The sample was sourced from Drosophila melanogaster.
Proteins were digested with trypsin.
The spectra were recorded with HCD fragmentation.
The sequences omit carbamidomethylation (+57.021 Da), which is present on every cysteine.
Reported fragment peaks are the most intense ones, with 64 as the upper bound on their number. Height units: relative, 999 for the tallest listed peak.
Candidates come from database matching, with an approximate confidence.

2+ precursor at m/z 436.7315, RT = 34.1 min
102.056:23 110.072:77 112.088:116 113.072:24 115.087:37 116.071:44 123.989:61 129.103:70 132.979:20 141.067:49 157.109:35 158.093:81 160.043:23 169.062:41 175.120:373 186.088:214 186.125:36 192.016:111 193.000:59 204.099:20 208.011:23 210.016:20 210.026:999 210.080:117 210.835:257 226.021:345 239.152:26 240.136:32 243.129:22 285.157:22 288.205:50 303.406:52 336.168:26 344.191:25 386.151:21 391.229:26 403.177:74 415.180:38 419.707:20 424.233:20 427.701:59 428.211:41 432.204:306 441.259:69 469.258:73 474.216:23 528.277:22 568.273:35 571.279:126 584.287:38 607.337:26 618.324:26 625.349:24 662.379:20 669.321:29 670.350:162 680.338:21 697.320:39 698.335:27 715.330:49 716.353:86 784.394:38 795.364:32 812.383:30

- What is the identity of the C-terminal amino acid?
  That is arginine (R).

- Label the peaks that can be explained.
  112.09 (imm R-NH3), 157.11 (y1-H2O), 158.09 (a2), 169.06 (b2-NH3), 175.12 (y1), 186.09 (b2), 285.16 (b3), 344.19 (y5++), 415.18 (y3-NH3), 424.23 (b4-NH3), 432.20 (y3), 441.26 (b4), 571.28 (y4-NH3), 670.35 (y5-NH3), 680.34 (b6-H2O), 784.39 (y6-NH3)

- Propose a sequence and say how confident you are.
    ANVRPCR (prob. 90%)

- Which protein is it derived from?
  Probable isocitrate dehydrogenase [NAD] subunit alpha, mitochondrial (Idh3a, Q9VWH4), residues 138 to 144.

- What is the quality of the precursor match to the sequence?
  Calc. m/z 436.7296, error +4.3 ppm.

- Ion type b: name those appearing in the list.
  b2, b3 and b4.

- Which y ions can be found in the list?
  y1, y3 and y5.